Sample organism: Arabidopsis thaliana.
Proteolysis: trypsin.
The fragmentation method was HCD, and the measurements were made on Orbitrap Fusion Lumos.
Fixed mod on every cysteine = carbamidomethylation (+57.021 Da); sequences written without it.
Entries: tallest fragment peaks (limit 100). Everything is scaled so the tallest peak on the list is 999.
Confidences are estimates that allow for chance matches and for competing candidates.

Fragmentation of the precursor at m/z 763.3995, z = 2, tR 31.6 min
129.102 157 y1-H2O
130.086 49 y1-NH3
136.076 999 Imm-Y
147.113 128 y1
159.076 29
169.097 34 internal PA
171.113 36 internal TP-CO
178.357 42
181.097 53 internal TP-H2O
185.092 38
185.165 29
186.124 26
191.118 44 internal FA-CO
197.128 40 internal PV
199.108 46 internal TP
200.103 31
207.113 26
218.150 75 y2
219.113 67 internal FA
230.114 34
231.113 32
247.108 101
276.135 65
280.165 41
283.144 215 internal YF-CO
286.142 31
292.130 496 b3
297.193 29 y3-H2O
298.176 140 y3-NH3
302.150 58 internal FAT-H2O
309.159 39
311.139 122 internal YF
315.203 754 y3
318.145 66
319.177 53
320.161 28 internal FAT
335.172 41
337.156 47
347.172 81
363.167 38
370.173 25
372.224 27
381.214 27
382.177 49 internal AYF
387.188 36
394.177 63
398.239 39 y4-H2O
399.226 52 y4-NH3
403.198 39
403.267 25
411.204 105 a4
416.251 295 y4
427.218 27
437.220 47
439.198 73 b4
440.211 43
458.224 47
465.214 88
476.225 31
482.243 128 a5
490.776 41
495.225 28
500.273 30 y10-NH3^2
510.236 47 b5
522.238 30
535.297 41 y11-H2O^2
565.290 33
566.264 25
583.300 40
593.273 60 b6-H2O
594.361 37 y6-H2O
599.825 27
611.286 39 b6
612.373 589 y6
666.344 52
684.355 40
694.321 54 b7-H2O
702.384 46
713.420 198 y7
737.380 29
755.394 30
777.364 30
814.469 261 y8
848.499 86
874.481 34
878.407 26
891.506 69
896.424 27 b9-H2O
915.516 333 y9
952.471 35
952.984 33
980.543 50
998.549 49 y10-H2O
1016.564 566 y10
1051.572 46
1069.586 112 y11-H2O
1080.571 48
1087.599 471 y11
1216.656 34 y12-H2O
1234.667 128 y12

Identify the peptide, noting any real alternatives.
GAYFATTTTPVTPAK (prob. 0.99)

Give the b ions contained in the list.
b3, b4, b5 and b6.

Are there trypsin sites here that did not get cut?
It has none.